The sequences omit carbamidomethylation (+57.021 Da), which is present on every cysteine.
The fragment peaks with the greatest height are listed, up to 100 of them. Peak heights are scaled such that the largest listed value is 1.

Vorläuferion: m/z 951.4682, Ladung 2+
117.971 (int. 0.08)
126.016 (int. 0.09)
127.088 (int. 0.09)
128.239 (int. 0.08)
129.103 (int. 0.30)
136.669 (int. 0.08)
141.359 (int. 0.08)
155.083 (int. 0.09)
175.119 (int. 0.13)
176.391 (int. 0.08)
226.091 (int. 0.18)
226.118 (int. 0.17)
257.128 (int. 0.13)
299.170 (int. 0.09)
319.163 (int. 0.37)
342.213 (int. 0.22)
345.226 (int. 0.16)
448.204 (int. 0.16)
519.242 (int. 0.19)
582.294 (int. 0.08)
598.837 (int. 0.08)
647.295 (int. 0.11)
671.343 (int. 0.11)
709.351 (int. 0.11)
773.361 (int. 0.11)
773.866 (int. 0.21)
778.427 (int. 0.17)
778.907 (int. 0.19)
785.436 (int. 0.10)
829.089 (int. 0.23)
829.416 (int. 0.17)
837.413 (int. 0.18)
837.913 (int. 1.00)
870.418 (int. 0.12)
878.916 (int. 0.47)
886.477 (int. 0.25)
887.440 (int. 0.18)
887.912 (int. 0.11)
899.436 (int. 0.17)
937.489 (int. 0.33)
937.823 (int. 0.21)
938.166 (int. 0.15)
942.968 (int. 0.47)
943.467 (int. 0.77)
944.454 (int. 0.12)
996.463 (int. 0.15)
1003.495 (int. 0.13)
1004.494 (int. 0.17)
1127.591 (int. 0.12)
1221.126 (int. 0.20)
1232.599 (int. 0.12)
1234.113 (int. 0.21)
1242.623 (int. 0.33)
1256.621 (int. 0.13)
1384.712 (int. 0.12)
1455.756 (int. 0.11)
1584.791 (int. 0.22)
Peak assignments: y3 +GDK = 319.163, y4 +E = 448.204, y5 +A = 519.242, y6 +Q = 647.295, y9 +RAE = 1003.495, y14++ = 773.361, y15++ +K = 837.413, b6 = 671.343, b8 +ID = 899.436, y1-H2O = 129.103, b5-H2O = 582.294, parent-NH3++ = 942.968, parent-NH3++ iso1 = 943.467
Suggested sequence: LDKENAIDRAEQAEGDK
How sure: almost certain
Mass error: +4.8 ppm
Explained intensity: 29%
Cleavages seen: 8 of 16
Source protein: Tropomyosin beta chain isoform X1 (TPM2, A0ABM5FUY5)
Location: 13-29
Organism: Pogona vitticeps
Measured neutral mass: 1900.922 Da
Order taken from the database: L1-D2, E4-A6, I7-D8, R9-E11, G15-K17

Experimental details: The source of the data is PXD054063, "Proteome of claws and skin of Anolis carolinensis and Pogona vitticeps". Organisms in this study: Anolis carolinensis and Pogona vitticeps. Recorded for this sample: material: back skin. The protease used was trypsin. The fragmentation method was HCD, and the measurements were made on Orbitrap Exploris 480.